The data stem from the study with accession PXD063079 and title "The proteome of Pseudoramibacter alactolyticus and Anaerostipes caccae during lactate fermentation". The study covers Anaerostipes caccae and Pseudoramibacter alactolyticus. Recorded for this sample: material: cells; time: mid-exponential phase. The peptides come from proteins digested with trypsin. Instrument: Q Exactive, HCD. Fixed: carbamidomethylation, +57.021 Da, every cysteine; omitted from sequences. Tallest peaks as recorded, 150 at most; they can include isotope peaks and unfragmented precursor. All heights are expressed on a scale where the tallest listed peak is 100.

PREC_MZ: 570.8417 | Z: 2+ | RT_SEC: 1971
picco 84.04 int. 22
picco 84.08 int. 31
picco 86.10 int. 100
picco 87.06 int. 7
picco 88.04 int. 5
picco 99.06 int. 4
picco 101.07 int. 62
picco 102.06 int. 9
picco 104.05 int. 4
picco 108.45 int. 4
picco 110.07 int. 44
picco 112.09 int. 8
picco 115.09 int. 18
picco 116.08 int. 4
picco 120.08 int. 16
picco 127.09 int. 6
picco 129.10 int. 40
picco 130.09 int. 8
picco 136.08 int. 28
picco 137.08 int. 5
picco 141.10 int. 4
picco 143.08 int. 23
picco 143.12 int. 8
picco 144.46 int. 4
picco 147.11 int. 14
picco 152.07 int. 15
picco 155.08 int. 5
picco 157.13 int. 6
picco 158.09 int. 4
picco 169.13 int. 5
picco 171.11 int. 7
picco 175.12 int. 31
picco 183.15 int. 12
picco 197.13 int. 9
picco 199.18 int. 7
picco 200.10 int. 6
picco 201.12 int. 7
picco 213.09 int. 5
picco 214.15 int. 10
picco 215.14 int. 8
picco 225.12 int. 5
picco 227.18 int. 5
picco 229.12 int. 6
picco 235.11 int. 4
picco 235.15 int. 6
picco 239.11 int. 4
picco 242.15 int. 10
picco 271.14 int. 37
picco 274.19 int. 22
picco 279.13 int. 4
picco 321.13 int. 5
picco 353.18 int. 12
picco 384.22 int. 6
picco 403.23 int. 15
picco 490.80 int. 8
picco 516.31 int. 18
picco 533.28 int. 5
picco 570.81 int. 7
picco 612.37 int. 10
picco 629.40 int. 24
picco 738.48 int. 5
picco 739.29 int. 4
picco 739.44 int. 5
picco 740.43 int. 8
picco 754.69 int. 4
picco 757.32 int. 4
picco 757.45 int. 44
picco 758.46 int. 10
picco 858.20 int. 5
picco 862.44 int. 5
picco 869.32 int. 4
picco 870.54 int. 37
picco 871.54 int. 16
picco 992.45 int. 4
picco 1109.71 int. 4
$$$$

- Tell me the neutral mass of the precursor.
  1139.669 Da, the result of (m/z minus 1.00728) times 2.

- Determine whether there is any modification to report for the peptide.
  No.

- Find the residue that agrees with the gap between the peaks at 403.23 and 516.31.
  The distance between the peaks is 113.08, which fits the residue mass of leucine or isoleucine (L/I), 113.08.

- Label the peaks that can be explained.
  84.04 (imm. E-H2O); 86.10 (imm. L/I); 101.07 (imm. Q); 102.06 (imm. E); 112.09 (imm. R-NH3); 115.09 (a2); 143.08 (b2); 158.09 (y1-NH3); 175.12 (y1); 199.18 (LI-CO internal); 200.10 (AQ internal); 201.12 (EV-CO internal); 214.15 (QI-CO internal); 227.18 (LI internal); 229.12 (EV internal); 242.15 (QI internal); 271.14 (b3); 274.19 (y2); 384.22 (b4); 403.23 (y3); 490.80 (y8-H2O++); 516.31 (y4); 612.37 (y5-NH3); 629.40 (y5); 739.44 (y6-H2O); 740.43 (y6-NH3); 757.45 (y6); 758.46 (y6 isotope); 870.54 (y7)

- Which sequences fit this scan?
  AAQIQLIEVR
How sure: 0.99